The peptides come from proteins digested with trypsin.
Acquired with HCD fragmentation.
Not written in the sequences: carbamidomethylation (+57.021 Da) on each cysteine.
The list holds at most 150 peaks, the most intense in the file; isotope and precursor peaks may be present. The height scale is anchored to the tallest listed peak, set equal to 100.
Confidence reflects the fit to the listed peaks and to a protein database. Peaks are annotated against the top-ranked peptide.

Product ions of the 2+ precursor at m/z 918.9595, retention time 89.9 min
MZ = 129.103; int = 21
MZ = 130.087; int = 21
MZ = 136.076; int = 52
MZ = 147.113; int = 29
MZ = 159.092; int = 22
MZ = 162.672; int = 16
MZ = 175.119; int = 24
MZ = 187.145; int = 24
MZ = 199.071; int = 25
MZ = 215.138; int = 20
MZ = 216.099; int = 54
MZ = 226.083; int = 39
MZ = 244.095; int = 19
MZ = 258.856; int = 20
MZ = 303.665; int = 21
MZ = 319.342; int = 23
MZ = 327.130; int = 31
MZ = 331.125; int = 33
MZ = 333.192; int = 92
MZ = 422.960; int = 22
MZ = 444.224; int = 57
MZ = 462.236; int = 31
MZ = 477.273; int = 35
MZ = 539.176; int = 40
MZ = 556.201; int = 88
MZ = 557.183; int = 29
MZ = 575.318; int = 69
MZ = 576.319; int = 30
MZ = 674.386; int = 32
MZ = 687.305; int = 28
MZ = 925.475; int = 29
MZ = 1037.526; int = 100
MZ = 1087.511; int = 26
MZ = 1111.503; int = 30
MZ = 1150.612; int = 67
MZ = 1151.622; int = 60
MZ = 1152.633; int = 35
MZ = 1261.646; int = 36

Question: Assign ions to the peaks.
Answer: y1-H2O 129.10, y1-NH3 130.09, y1 147.11, immonium W 159.09, a2 216.10, b2-H2O 226.08, b2 244.10, b3-H2O 327.13, int. TND 331.13, y2 333.19, y3-H2O 444.22, y3 462.24, b5-H2O 556.20, b5-NH3 557.18, y4 575.32, y4 iso1 576.32, y5 674.39, b6 687.31, y8 1037.53, y9 1150.61, y9 iso1 1151.62, y9 iso2 1152.63

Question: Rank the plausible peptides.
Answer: ENTNDLIESFVLEWK, 99%

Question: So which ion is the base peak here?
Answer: At m/z 1037.526 the ion is y8, which denotes the last 8 residues (ESFVLEWK), charge 1+.